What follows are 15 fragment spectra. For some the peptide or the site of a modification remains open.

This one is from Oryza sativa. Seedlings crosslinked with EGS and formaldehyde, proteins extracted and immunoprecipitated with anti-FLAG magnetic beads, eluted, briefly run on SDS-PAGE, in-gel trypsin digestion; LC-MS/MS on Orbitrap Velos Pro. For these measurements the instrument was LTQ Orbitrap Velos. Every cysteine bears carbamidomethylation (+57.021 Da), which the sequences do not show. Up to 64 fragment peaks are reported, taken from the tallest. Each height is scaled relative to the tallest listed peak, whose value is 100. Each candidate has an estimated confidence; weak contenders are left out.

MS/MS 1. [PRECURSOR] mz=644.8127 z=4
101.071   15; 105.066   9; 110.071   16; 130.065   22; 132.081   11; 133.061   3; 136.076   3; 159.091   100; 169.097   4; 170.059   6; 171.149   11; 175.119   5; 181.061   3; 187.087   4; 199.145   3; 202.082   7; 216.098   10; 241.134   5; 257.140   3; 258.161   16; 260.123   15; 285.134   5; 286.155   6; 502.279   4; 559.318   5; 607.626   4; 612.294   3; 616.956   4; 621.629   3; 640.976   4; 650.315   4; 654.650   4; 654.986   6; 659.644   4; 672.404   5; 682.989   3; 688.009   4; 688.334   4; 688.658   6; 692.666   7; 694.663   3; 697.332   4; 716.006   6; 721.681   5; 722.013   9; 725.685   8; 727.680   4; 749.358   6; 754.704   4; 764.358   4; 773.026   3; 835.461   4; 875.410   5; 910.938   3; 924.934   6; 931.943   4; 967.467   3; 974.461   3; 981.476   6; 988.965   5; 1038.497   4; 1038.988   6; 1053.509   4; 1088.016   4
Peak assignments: nothing assigned
Proposed peptides: unassigned

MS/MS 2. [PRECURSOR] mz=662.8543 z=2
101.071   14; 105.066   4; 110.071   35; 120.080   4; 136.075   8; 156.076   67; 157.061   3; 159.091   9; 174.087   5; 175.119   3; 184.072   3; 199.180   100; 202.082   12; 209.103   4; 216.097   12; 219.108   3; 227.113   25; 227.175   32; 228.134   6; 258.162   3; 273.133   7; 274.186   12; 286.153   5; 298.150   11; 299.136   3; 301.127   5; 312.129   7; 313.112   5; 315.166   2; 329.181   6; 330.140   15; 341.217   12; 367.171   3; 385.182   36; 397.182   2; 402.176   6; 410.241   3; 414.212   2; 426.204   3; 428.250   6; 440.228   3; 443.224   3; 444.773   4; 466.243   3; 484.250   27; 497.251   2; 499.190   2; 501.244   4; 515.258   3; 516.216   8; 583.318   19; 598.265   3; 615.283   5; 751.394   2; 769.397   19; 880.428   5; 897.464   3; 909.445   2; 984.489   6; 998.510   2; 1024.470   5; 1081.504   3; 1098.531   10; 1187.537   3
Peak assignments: nothing assigned
Proposed peptides: no peptide assigned

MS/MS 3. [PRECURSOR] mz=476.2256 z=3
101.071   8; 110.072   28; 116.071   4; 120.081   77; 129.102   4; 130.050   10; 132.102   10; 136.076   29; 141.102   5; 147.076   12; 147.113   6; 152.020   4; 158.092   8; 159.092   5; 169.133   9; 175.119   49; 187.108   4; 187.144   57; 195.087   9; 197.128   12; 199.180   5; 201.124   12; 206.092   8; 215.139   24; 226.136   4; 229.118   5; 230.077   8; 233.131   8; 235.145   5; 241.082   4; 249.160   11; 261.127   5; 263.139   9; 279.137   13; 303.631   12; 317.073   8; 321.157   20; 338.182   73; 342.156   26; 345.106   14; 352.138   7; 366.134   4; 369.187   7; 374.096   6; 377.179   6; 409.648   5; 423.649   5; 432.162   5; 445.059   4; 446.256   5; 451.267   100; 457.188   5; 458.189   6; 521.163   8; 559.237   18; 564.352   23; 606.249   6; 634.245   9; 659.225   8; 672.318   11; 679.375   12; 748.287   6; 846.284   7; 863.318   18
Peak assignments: nothing assigned
Proposed peptides: not identified

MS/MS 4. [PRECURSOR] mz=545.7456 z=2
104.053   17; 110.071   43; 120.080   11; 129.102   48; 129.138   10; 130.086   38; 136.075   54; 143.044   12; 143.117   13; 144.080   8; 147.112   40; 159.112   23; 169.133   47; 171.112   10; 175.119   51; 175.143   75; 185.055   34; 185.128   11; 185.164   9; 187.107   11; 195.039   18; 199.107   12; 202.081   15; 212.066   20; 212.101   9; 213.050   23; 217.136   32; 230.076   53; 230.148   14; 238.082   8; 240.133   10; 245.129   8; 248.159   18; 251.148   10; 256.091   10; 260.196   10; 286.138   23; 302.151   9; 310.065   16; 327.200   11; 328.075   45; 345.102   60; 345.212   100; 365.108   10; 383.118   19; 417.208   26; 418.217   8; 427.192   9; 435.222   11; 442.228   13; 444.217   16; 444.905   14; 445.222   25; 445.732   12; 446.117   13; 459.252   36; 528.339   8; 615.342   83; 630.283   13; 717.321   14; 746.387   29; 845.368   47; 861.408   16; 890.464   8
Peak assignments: 147.112 [y1], 248.159 [y2], 345.212 [y3], 129.102 [y1-H2O], 130.086 [y1-NH3], 230.148 [y2-H2O], 327.200 [y3-H2O], 245.129 [b2-H2O], 136.075 [immonium Y]
Proposed peptides:
1. YVNS(+79.97)EAPTK picked at isotope +2 - 75%
2. Y(+79.97)VNSEAPTK picked at isotope +2 - 15%
Same sequence; the site is what is uncertain.

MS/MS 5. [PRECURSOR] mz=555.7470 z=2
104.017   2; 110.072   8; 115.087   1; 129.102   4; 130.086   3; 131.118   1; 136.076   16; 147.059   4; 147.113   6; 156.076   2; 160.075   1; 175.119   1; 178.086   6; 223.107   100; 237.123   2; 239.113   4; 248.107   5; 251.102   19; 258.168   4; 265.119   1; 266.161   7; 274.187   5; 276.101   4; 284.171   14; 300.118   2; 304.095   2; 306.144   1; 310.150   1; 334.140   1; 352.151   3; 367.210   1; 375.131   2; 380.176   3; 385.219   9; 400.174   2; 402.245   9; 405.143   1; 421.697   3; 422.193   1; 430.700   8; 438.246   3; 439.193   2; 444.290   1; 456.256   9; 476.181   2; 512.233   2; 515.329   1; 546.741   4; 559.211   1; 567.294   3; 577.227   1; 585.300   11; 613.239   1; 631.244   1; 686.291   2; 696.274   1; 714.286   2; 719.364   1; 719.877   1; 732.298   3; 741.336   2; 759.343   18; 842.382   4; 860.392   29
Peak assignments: nothing assigned
Proposed peptides: unknown

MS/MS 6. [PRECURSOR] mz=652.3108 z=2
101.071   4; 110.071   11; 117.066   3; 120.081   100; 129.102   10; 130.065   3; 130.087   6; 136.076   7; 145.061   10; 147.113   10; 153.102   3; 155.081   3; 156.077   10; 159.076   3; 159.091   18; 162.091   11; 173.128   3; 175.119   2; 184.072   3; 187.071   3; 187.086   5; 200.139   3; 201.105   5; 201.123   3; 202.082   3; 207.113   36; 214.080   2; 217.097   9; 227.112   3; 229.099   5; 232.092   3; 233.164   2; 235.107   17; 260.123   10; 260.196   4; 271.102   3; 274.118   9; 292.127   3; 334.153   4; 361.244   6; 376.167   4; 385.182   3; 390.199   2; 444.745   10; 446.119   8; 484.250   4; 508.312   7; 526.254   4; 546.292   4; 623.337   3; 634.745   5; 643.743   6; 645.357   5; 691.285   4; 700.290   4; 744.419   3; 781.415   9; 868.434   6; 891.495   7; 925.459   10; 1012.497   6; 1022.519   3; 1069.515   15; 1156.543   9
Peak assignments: nothing assigned
Proposed peptides: unassigned

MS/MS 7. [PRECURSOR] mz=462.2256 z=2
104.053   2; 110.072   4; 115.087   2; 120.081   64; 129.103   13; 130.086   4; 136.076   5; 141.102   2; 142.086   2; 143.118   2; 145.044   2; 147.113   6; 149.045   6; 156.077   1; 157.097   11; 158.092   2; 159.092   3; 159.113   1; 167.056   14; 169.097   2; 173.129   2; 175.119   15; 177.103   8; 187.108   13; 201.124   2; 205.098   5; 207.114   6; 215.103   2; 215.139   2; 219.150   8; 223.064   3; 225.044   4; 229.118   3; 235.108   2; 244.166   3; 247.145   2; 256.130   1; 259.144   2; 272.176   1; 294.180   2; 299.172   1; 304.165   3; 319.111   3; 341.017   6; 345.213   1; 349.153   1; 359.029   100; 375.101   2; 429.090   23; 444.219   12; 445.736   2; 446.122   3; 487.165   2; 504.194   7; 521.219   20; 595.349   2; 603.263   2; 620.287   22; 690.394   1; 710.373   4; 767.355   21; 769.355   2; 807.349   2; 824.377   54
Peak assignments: 175.119 [y1], 272.176 [y2], 767.355 [y7], 824.377 [y8], 157.097 [b2], 158.092 [y1-NH3], 807.349 [y8-NH3], 129.103 [a2]
Proposed peptides:
1. VGGAS(+79.97)LSPR - 60%
2. VGGASLS(+79.97)PR - 35%
Same sequence; the site is what is uncertain.

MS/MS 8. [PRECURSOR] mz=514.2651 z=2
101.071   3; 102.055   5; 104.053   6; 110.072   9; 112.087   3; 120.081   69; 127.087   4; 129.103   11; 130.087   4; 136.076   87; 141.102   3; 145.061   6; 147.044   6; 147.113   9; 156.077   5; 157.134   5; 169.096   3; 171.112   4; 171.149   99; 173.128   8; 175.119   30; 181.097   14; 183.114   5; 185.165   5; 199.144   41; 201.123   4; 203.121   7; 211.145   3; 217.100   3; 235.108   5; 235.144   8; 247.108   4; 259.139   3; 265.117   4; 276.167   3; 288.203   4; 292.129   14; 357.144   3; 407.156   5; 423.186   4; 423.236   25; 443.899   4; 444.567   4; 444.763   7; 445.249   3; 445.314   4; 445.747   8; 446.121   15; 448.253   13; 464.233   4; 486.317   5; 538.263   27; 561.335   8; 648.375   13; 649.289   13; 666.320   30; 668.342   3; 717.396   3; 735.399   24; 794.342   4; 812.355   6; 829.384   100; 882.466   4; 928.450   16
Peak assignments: nothing assigned
Proposed peptides: unassigned

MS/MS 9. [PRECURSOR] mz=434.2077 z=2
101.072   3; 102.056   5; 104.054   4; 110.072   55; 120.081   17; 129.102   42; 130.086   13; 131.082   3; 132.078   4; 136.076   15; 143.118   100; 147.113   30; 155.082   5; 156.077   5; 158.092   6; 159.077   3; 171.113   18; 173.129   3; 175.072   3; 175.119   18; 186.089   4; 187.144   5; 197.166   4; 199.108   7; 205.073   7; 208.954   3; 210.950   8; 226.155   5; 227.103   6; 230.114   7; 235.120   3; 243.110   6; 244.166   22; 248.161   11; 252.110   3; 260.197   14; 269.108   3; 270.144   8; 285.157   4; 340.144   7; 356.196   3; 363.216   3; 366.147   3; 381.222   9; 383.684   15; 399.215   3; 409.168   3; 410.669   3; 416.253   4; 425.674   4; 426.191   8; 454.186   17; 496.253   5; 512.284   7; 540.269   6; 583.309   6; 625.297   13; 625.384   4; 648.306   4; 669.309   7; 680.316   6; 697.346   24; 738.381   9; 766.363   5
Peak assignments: 147.113 [y1], 244.166 [y2], 171.113 [b1], 285.157 [b3], 356.196 [b4], 129.102 [y1-H2O], 130.086 [y1-NH3], 226.155 [y2-H2O], 340.144 [y7-H2O(2+)], 143.118 [a1], 186.089 [internal GGA]
Proposed peptides:
1. (+42.01)-KGGAST(+79.97)PK - 70%
2. (+42.01)-KGGAS(+79.97)TPK - 25%
Same sequence; the site is what is uncertain.

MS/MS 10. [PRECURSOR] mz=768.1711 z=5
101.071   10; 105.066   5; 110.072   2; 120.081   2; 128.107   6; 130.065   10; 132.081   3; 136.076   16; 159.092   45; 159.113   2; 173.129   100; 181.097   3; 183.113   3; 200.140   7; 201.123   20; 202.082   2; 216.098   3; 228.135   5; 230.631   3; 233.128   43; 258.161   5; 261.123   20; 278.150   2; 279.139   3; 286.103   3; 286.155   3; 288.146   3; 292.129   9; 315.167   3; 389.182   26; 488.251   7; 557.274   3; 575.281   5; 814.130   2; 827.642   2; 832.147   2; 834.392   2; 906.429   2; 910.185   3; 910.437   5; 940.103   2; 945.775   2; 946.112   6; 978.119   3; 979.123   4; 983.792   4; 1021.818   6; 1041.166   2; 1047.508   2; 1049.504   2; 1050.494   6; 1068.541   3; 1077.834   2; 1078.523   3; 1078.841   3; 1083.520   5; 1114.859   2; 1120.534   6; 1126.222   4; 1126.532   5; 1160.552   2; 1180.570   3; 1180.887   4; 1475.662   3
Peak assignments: nothing assigned
Proposed peptides: unknown

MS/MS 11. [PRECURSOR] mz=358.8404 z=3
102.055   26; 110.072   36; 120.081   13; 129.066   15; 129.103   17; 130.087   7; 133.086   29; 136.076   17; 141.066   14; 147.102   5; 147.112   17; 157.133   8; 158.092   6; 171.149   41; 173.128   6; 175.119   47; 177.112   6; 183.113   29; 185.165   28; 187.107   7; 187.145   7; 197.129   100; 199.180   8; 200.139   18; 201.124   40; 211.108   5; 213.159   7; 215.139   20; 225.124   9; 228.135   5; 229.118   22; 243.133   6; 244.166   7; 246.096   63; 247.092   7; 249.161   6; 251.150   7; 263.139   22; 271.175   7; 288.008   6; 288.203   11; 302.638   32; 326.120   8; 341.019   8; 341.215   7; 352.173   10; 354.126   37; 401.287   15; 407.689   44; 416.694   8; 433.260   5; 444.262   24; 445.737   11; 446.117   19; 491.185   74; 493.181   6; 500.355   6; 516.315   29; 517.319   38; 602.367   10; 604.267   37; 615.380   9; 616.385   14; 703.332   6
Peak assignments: nothing assigned
Proposed peptides: no confident match

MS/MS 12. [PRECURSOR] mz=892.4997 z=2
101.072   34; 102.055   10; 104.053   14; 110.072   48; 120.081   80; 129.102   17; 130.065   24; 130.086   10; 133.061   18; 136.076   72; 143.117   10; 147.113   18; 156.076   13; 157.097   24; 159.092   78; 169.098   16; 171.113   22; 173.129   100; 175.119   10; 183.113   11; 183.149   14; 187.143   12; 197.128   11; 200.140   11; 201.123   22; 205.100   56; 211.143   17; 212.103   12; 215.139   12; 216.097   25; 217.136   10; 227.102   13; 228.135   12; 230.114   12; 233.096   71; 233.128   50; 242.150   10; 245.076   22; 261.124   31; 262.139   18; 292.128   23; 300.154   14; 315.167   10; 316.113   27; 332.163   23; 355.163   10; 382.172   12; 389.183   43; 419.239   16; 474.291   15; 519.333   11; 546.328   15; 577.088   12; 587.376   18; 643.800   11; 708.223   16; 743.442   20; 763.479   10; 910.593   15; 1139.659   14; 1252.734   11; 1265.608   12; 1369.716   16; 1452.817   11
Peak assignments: nothing assigned
Proposed peptides: not identified

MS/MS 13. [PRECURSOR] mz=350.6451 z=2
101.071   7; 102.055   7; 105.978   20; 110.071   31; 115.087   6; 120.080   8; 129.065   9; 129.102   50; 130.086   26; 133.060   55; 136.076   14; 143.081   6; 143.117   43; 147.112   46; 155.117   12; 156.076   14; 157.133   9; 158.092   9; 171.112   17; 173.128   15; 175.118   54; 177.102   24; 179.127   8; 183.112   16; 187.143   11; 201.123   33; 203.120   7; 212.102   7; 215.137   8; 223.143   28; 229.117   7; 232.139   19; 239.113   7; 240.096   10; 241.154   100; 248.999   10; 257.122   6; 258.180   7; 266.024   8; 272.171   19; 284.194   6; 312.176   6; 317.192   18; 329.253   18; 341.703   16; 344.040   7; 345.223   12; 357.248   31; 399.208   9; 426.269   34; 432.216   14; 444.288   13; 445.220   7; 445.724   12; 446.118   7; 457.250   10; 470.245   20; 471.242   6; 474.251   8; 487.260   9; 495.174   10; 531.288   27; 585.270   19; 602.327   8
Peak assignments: nothing assigned
Proposed peptides: not identified

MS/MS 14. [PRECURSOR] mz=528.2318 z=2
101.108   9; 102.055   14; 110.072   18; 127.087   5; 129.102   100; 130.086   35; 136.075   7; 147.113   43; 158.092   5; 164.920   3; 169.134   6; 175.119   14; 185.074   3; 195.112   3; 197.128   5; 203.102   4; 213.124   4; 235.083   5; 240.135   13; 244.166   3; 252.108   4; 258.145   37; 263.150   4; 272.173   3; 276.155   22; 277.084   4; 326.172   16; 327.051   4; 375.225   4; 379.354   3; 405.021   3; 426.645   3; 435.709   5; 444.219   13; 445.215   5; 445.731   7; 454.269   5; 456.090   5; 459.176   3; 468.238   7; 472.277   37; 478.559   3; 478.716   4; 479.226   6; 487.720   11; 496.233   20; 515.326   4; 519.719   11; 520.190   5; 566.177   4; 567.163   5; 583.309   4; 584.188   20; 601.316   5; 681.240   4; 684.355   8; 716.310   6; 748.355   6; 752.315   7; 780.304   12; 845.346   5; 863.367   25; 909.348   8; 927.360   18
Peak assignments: nothing assigned
Proposed peptides: no confident match

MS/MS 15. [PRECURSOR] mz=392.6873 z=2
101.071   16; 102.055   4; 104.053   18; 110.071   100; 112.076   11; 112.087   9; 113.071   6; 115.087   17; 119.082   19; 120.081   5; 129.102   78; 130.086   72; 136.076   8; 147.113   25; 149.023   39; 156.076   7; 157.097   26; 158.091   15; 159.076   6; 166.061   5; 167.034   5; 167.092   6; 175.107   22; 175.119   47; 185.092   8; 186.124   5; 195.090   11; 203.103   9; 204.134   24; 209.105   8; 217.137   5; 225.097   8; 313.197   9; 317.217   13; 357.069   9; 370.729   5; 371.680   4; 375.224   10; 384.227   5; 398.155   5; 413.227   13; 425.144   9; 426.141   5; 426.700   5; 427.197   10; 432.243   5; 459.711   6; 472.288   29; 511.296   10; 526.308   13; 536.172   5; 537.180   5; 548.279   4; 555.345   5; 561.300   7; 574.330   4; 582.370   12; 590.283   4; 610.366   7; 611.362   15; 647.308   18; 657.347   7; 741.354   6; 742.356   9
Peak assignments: 147.113 [y1], 204.134 [y2], 157.097 [b2], 313.197 [b3], 130.086 [y1-NH3], 186.124 [y2-H2O], 129.102 [a2], 112.087 [immonium R-NH3]
Proposed peptides:
1. GVRST(+79.97)GK - 55%
2. GVRS(+79.97)TGK - 45%
Same sequence; the site is what is uncertain.